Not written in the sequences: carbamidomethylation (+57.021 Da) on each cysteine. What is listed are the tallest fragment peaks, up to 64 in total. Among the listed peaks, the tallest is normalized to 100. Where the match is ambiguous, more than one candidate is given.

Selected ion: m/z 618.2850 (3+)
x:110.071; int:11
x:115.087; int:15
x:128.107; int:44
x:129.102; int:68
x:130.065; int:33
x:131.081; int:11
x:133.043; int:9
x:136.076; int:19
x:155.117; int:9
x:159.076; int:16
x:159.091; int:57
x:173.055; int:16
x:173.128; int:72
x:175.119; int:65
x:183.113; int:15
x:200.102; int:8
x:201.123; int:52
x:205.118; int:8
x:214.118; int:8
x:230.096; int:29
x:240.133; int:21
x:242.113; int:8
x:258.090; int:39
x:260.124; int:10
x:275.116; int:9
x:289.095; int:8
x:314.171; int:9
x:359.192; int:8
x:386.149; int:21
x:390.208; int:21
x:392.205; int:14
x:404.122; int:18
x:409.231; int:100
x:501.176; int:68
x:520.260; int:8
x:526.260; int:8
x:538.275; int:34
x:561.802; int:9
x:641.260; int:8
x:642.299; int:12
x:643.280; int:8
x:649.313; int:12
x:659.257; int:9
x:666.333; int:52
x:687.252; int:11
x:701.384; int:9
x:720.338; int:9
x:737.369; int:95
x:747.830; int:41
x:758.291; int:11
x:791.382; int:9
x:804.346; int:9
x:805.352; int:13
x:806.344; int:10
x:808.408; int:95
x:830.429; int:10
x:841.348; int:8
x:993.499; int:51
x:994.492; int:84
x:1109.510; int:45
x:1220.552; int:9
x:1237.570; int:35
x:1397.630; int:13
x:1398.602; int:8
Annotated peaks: y1 +R (175.119) | y3 +PH (409.231) | y3²⁺ (205.118) | y4 +E (538.275) | y5 +Q (666.333) | y6 +A (737.369) | y7 +A (808.408) | y8 +W (994.492) | y9 +D (1109.510) | y10 +Q (1237.570) | y12²⁺ +PC (747.830) | b2 +VT (201.123) | b4 +GT (359.192) | y3-NH3 (392.205) | y4-H2O (520.260) | y6-NH3 (720.338) | y7-NH3 (791.382) | y10-NH3 (1220.552) | b2-H2O (183.113) | b3-H2O (240.133) | b8-H2O (841.348) | a2 (173.128) | internal TG-CO (131.081) | internal TG (159.076) | internal AQ (200.102) | internal PC-CO (230.096) | internal TGT-H2O (242.113) | internal PC (258.090) | internal TGT (260.124) | internal CQ (289.095) | internal PCQ (386.149) | internal CQD (404.122) | internal PCQD (501.176) | internal PCQDW (687.252) | internal PCQDWA (758.291) | immonium H (110.071) | immonium C(cam) (133.043) | immonium W (159.091)
Interpretation: VTGTPCQDWAAQEPHR, 99%
Mods: only the fixed ones | Calculated mass: 1851.8322 Da | Mass error: +0.5 ppm | Explained intensity: 73% | Cleavages seen: 11 of 15 | From protein: Plasminogen (PLG, P00747) | Protein positions: 497-512 | Observed mass: 1851.833 Da | Specificity: one end was not made by the enzyme | Order not shown by the fragments: V1-T2, G3-T4, P5-C6, P14-H15

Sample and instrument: Sample organism: Homo sapiens. Experimental condition: material: urine; method: Orbitrap Exploris 480, FAIMS 3 compensation voltages, 180 min gradient. Digest: trypsin. Acquired with HCD fragmentation.